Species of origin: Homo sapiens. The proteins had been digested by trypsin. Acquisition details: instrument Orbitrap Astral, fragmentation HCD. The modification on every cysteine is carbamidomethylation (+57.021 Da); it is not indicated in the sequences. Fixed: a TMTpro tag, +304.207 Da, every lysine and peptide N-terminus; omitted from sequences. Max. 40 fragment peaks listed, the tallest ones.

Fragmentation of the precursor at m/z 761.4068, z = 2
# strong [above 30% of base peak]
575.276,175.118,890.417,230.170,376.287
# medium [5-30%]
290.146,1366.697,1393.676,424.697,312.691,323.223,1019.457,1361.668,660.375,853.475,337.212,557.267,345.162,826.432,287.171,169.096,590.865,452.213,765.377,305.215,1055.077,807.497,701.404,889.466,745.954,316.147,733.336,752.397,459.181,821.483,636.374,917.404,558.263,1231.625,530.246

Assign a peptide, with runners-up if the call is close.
{"VVESLDVGQ[+0.9840]DR": "fairly confident"}

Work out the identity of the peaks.
175.118 [y1] | 290.146 [y2] | 575.276 [y5] | 890.417 [y8] | 1019.457 [y9] | 459.181 [y4-NH3] | 557.267 [y5-H2O] | 376.287 [a1] | 752.397 [p-H2O^2+] | 316.147 [int VES] | 305.215 [whole tag]

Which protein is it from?
Collagen alpha-3(VI) chain (COL6A3, P12111), residues 1054 to 1064.

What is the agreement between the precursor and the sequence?
Calculated m/z: 761.4076; error: -1.1 ppm.

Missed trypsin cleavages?
Zero missed sites.